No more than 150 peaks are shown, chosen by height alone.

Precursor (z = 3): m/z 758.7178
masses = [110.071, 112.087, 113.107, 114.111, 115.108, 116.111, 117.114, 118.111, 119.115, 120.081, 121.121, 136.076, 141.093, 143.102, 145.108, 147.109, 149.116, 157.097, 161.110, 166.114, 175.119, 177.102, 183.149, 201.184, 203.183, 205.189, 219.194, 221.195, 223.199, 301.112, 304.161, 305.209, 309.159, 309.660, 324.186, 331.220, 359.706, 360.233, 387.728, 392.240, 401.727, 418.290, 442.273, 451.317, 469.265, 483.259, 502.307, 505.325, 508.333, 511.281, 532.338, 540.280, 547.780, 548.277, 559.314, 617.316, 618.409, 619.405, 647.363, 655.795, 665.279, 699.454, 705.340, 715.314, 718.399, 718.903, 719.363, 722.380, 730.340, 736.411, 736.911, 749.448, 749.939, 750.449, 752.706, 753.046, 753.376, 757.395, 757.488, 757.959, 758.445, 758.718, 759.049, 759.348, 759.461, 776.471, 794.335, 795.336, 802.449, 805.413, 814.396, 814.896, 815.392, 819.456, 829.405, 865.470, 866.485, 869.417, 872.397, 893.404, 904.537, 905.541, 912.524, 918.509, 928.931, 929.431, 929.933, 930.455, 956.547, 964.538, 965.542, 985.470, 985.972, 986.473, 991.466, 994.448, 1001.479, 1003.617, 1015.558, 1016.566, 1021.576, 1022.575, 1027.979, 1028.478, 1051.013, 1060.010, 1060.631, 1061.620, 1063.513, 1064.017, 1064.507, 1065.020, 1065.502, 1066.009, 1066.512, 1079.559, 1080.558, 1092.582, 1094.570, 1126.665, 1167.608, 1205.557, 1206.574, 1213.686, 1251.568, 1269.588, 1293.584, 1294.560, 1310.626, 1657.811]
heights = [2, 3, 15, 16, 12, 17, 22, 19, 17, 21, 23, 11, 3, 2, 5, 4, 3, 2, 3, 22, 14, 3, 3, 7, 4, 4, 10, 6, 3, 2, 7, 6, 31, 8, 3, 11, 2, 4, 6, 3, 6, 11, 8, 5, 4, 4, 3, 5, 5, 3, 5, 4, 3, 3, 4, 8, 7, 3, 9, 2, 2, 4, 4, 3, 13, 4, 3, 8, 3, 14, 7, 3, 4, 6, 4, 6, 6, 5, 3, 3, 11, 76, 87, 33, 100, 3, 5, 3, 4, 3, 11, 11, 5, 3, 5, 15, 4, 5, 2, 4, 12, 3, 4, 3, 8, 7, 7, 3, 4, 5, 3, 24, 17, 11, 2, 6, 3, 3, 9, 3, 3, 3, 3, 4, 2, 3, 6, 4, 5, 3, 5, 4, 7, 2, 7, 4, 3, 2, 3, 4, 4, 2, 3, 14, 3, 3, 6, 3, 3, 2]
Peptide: (itraq8)-LNDAFVGASSYLDGNDRR
Conf.: firm
Theoretical neutral mass: 2273.1343 Da
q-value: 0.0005
Neutral mass: 2273.132 Da
Marked peaks: 112.087 immonium R-NH3, 113.107 reporter ion, 114.111 reporter ion, 115.108 reporter ion, 116.111 reporter ion, 117.114 reporter ion, 118.111 reporter ion, 119.115 reporter ion, 121.121 reporter ion, 136.076 immonium Y, 166.114 y2++, 175.119 y1, 301.112 int(NDA), 309.159 y5++, 309.660 y5++ 13C, 331.220 y2, 418.290 b1, 532.338 b2, 617.316 y5, 647.363 b3, 705.340 y13++, 715.314 y6-NH3, 718.399 b4, 752.706 precursor-H2O+++, 753.046 precursor-NH3+++, 753.376 precursor-NH3+++ 13C, 758.718 precursor+++, 759.049 precursor+++ 13C, 814.396 y15++, 814.896 y15++ 13C, 815.392 y15++ 13C2, 865.470 b5, 928.931 y17++, 929.431 y17++ 13C, 929.933 y17++ 13C2, 964.538 b6, 965.542 b6 13C, 991.466 y8-NH3, 1021.576 b7, 1022.575 b7 13C, 1092.582 b8, 1293.584 y12-NH3, 1310.626 y12

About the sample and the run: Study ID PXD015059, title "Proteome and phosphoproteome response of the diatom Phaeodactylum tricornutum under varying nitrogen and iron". The analysed material came from Phaeodactylum tricornutum. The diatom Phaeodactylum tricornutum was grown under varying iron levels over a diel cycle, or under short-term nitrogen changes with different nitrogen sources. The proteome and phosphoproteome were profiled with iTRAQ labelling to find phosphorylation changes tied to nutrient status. Recorded for this sample: material: cells. Proteins were cut into peptides with trypsin. MS used: LTQ Orbitrap Velos.